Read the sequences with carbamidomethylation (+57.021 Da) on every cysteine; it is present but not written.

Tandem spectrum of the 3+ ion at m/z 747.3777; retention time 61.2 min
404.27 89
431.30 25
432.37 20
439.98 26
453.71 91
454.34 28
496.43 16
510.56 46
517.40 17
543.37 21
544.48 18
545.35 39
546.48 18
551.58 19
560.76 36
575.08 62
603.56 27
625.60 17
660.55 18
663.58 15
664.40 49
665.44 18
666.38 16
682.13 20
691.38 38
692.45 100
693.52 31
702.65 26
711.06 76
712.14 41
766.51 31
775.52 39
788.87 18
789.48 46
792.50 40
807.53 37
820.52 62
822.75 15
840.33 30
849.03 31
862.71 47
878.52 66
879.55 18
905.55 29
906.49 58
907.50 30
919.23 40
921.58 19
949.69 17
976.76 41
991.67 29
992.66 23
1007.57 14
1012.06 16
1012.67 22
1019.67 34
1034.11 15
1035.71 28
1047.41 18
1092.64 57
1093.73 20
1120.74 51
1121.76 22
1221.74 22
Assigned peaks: none
Interpretation: no peptide assigned
Measured neutral mass: 2239.111 Da

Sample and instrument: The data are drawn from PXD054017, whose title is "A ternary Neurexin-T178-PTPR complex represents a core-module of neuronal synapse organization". Organisms in this study: Mus musculus and Rattus norvegicus. The sample: material: brain membrane fraction; treatment: control IgG affinity purification; method: Orbitrap Elite, CID top10. Digested with trypsin. Fragmentation | CID. MS2 resolution: low (0.5 m/z tolerance).